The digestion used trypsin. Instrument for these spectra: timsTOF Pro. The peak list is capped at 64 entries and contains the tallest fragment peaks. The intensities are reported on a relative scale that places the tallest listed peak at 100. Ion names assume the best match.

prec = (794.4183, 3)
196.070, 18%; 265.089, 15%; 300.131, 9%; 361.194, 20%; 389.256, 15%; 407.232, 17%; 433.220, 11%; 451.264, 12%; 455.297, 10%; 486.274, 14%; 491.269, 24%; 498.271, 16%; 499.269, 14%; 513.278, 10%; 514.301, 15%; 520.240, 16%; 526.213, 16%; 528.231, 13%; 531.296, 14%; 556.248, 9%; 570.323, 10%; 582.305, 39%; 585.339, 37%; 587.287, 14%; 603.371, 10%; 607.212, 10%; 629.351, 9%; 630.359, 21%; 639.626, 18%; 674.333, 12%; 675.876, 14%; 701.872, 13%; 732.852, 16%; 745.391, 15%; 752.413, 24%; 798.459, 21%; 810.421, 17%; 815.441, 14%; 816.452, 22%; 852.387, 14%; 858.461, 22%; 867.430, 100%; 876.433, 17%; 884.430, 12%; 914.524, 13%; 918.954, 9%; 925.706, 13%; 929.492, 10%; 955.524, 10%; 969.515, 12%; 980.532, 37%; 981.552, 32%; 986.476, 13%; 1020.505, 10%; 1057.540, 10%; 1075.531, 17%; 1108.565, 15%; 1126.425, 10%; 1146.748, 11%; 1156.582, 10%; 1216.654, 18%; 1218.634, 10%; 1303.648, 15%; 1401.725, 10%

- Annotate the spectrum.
  451.264 y3
582.305 y4
752.413 y6
867.430 y7
980.532 y8
876.433 y15++
531.296 b5
630.359 b6
745.391 b7
955.524 b9
1216.654 b11
1401.725 b13
810.421 y14-NH3++
513.278 b5-H2O
300.131 internal NNA

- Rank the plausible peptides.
  VVAFNVDPLFNNAIDGLMYIR, near certain

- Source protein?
  Putative hemolysin (SAMN05444388_10825, A0A1M5R6E0), residues 551 to 571.

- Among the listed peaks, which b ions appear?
  b5, b6, b7, b9, b11 and b13.

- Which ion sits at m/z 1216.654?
  m/z 1216.654 corresponds to b11, i.e. the first 11 residues (VVAFNVDPLFN), charge 1+.